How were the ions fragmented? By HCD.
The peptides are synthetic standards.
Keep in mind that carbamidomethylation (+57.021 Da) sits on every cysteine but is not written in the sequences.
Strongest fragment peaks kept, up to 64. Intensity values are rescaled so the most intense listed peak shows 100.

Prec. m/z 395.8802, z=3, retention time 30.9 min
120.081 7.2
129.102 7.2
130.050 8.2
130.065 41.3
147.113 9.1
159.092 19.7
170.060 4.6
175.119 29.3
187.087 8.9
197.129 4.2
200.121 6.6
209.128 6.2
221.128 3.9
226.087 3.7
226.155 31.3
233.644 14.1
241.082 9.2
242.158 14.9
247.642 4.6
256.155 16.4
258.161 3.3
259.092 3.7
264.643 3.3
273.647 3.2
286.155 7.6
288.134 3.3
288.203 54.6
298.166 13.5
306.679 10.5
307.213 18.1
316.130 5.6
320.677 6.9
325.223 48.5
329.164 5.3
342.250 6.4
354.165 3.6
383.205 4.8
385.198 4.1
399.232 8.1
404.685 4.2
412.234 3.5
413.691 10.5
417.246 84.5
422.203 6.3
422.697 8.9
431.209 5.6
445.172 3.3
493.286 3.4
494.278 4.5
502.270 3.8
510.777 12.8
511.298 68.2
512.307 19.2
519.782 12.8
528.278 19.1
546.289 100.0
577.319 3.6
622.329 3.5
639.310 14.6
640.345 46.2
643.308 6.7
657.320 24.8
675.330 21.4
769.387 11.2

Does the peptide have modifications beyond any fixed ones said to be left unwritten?
No, none.

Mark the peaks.
175.119 y1 +R | 288.203 y2 +L | 417.246 y3 +E | 209.128 y3^2 | 546.289 y4 +E | 273.647 y4^2 | 675.330 y5 +E | 431.209 y6^2 +W | 226.155 b2 +KP | 325.223 b3 +V | 511.298 b4 +W | 256.155 b4^2 | 640.345 b5 +E | 320.677 b5^2 | 769.387 b6 +E | 385.198 b6^2 | 399.232 y3-H2O | 200.121 y3-H2O^2 | 528.278 y4-H2O | 264.643 y4-H2O^2 | 657.320 y5-H2O | 329.164 y5-H2O^2 | 422.203 y6-H2O^2 | 422.697 y6-NH3^2 | 307.213 b3-H2O | 494.278 b4-NH3 | 247.642 b4-NH3^2 | 622.329 b5-H2O | 197.129 int(PV) | 241.082 int(EE-H2O) | 258.161 int(VW-CO) | 259.092 int(EE) | 286.155 int(VW) | 288.134 int(WE-CO) | 316.130 int(WE) | 383.205 int(PVW) | 445.172 int(WEE) | 159.092 Imm-W

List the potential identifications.
KPVWEEELR
Posterior probability: 99%
Other contenders: none

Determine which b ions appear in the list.
b2, b3, b4, b5 and b6.

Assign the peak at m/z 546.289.
m/z 546.289, ion y4, the last 4 residues (EELR), charge 1+.